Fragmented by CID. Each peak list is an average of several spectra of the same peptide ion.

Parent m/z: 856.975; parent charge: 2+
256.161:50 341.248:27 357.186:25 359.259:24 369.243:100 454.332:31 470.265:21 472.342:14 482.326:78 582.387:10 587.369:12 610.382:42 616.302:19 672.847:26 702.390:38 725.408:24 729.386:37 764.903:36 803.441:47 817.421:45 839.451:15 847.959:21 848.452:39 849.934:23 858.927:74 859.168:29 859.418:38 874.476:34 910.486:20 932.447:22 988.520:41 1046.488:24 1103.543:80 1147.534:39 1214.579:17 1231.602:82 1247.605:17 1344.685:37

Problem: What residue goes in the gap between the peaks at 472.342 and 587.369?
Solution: The gap is 115.027, which matches aspartate (D), residue mass 115.027.

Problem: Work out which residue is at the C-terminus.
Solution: The residue is lysine (K).

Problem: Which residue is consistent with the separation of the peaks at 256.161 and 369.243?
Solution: A residue mass of 113.084, that of leucine or isoleucine (L/I), matches the observed gap of 113.082.

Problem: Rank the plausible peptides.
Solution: ALALLQDNATDDIVIK
Conf.: almost certain
Other contenders: none in contention

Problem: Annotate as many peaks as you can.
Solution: 359.259 y3, 472.342 y4, 587.369 y5, 702.390 y6, 803.441 y7, 874.476 y8, 988.520 y9, 1103.543 y10, 1231.602 y11, 616.302 y11 2+, 1344.685 y12, 672.847 y12 2+, 729.386 y13 2+, 764.903 y14 2+, 256.161 b3, 369.243 b4, 482.326 b5, 610.382 b6, 725.408 b7, 839.451 b8, 910.486 b9, 341.248 y3-H2O, 454.332 y4-H2O, 1214.579 y11-NH3, 582.387 a6, 847.959 precursor-H2O 2+, 848.452 precursor-NH3 2+

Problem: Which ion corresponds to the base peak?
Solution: m/z 369.243 is due to b4, that is, the first 4 residues (ALAL), charge 1+.